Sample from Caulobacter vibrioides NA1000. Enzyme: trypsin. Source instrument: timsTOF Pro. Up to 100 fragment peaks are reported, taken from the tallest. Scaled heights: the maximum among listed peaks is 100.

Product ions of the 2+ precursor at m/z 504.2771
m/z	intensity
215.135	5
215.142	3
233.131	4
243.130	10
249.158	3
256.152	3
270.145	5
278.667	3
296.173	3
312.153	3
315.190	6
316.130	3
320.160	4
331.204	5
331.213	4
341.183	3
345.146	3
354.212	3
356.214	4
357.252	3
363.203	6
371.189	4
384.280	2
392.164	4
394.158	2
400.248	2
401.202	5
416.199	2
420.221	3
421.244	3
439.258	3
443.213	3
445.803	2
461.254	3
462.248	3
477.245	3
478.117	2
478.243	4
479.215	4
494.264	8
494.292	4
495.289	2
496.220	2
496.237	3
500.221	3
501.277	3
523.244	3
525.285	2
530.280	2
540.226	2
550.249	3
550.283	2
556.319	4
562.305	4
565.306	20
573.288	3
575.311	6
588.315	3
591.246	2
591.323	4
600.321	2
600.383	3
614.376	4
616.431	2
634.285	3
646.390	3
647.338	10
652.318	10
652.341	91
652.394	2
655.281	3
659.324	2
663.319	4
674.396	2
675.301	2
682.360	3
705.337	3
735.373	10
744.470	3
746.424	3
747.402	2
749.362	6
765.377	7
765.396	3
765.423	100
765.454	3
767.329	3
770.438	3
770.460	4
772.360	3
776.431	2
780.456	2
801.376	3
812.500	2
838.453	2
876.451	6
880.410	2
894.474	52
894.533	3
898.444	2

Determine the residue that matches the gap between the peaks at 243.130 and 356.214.
The two peaks differ by 113.084; this matches leucine or isoleucine (L/I), residue mass 113.084.

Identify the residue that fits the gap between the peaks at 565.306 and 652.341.
The peaks are 87.035 apart, matching serine (S) with residue mass 87.032.

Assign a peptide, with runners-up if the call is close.
IEISAYGVR
P(correct): 0.99

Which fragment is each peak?
y3: 331.21
y4: 494.26
y5: 565.31
y6: 652.34
y7: 765.42
y8: 894.47
b2: 243.13
b3: 356.21
y4-NH3: 477.25
y7-H2O: 747.40
y8-H2O: 876.45
a2: 215.14
int YGV: 320.16
int EISA: 401.20